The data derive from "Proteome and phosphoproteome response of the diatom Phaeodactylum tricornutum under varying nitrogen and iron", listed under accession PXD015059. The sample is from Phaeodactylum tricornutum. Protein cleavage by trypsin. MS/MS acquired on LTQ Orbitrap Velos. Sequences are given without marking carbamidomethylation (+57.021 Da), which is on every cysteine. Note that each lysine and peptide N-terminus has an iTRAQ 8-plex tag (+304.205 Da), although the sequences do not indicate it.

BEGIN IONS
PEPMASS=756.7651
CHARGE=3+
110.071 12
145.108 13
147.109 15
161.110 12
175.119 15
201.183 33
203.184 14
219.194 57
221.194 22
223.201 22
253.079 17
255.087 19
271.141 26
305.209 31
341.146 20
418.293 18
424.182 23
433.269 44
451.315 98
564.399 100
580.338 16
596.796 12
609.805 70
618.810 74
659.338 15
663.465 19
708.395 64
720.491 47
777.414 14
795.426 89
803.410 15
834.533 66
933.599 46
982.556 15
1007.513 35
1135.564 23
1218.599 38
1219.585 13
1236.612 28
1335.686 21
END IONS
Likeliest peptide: QFQSPDQTVVNGVLK
Probability correct: 0.99
Runners-up: none close
Modifications: only the fixed ones
Elemental formula: C87[13C]14H166N26[15N]2O30
Monoisotopic mass: 2267.2735 Da
Explained intensity: 63%
Neutral mass: 2267.273 Da
Order taken from the database: P5-D6
Fragment ions:
271.14 internal-VNG
305.21 whole tag
341.15 internal-PDQ
433.27 b1
451.32 y1
564.40 y2
580.34 b2
663.47 y3
708.40 b3
720.49 y4
777.41 b4-H2O
795.43 b4
834.53 y5
933.60 y6
1007.51 b6
1135.56 b7
1218.60 b8-H2O
1219.59 b8-NH3
1236.61 b8
1335.69 b9